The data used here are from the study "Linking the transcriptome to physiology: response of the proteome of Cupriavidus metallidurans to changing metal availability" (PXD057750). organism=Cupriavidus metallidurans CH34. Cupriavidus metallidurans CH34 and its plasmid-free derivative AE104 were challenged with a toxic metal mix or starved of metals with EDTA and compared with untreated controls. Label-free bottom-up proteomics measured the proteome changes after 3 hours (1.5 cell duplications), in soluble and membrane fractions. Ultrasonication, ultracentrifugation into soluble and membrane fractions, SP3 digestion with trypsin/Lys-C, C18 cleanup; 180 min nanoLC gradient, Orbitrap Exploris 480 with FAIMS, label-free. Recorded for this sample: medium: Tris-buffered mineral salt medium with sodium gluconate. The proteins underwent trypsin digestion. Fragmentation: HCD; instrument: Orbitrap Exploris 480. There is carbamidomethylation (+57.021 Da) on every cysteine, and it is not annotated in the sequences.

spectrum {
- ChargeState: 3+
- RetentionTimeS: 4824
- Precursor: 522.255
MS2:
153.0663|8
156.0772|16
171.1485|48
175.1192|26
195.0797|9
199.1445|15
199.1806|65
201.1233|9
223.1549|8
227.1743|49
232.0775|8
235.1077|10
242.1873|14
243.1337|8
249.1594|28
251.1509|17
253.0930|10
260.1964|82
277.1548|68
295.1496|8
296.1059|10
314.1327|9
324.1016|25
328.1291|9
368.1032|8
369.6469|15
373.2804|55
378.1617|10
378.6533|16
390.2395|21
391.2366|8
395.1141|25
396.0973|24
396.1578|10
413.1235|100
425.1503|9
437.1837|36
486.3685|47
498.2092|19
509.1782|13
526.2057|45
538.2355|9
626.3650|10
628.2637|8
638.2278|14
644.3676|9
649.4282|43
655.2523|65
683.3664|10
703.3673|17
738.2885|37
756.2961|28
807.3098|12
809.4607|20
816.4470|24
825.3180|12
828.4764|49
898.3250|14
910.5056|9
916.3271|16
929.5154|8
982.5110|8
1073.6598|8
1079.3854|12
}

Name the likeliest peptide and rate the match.
1. CDHLETCYLLLK - confident

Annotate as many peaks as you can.
260.1964  y2+
373.2804  y3+
486.3685  y4+
649.4282  y5+
809.4607  y6+
910.5056  y7+
413.1235  b3+
526.2057  b4+
655.2523  b5+
328.1291  b5++
756.2961  b6+
378.6533  b6++
916.3271  b7+
1079.3854  b8+
242.1873  y2-H2O+
395.1141  b3-H2O+
738.2885  b6-H2O+
369.6469  b6-H2O++
898.3250  b7-H2O+
498.2092  a4+
199.1806  int. LL-CO
223.1549  int. HL-CO
227.1743  int. LL
243.1337  int. LE
249.1594  int. YL-CO
251.1509  int. HL
253.0930  int. DH
277.1548  int. YL
296.1059  int. CY-CO
324.1016  int. CY
390.2395  int. YLL
425.1503  int. TCY
437.1837  int. CYL
538.2355  int. TCYL

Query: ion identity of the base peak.
The peak at m/z 413.1235 belongs to b3+, i.e. the first 3 residues (CDH), charge 1+.

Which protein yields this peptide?
Citrate synthase (gltA, Q1LKG8), residues 85 to 96.

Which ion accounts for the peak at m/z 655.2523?
The ion b5+ gives the peak at m/z 655.2523; it corresponds to the first 5 residues (CDHLE), charge 1+.